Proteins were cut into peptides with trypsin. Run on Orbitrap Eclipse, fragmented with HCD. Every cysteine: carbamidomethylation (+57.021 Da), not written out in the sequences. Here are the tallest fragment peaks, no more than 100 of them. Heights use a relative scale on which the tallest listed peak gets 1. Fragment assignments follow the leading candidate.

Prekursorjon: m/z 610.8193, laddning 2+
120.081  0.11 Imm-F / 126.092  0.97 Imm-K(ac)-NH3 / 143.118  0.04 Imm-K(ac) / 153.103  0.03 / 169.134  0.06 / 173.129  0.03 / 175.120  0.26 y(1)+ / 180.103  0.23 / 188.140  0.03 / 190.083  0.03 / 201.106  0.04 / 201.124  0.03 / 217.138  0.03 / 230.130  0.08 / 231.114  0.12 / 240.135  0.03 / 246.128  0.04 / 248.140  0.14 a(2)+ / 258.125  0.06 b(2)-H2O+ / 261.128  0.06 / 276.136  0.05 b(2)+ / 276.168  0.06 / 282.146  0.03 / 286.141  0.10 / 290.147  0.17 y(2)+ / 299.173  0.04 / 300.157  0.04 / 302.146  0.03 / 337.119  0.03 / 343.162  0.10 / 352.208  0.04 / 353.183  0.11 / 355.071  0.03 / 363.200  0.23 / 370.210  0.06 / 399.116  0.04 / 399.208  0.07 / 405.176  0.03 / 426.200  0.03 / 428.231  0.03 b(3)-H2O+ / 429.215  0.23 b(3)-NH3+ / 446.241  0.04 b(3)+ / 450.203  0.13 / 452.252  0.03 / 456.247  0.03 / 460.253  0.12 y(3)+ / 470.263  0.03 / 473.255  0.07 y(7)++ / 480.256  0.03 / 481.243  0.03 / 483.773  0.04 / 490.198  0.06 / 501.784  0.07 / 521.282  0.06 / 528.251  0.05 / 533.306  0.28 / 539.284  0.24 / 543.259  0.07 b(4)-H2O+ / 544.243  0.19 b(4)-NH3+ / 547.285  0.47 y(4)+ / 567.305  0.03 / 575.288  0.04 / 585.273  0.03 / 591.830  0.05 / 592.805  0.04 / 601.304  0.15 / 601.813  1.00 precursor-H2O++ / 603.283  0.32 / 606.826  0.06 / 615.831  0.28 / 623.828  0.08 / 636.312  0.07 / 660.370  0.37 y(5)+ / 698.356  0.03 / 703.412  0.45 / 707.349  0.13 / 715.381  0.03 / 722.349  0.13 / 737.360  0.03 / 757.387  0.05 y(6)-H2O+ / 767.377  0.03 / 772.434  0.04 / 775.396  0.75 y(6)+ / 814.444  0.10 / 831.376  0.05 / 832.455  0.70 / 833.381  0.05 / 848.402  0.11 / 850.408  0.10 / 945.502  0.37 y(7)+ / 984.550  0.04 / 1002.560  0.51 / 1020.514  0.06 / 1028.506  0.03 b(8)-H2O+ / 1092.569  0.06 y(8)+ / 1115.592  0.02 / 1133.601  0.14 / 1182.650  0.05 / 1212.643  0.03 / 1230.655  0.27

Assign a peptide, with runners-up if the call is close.
QFK(ac)DLSK(ac)DR (confidence 90%)

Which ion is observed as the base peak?
m/z 601.813 corresponds to precursor-H2O++, i.e. the whole peptide after loss of water.